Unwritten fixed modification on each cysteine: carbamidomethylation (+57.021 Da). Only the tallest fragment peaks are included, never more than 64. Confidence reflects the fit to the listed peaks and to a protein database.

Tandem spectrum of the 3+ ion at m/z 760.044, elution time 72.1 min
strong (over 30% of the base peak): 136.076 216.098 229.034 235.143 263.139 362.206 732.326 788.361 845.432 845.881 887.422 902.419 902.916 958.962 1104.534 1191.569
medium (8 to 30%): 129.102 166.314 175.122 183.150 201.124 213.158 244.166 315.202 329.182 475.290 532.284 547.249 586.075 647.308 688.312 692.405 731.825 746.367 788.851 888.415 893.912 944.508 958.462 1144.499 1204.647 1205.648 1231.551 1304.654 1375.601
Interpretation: VYVIIDLSGSSGEAPKDNEER, probability 0.99
Modified residues: none | Molecular formula: C97H156N26O37 | Share of listed intensity explained: 56% | Cleavages seen: 12 of 20 | From protein: Protein kinase C epsilon type (PRKCE, Q02156) | Residues: 125-145 | Species: Homo sapiens | Residues the ladder does not order: V1-Y2, G9-S10, S11-E13, P15-D17, N18-E20
Fragment ions: y1+ (175.122), y4+ (547.249), y7+ (887.422), y8+ (958.462), y11+ (1231.551), y13+ (1375.601), y13++ (688.312), y14++ (731.825), y15++ (788.361), y16++ (845.881), y17++ (902.419), y18++ (958.962), b2+ (263.139), b3+ (362.206), b4+ (475.290), y17-NH3++ (893.912), a2+ (235.143), LS internal (201.124), VI internal (213.158), Y immonium (136.076), y14++ isotope (732.326), y17++ isotope (902.916)
Probable second peptide in the scan: SQLSCVVVDDIER [z=2] - b2+ (216.098), b3+ (329.182), y6+ (746.367), y7+ (845.432), y8+ (944.508), y9+ (1104.534), y10+ (1191.569), y11+ (1304.654)

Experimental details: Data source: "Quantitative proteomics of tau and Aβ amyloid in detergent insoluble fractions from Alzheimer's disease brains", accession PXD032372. Taxon: Homo sapiens. Digestion enzyme: trypsin. Acquired on Orbitrap Eclipse with HCD.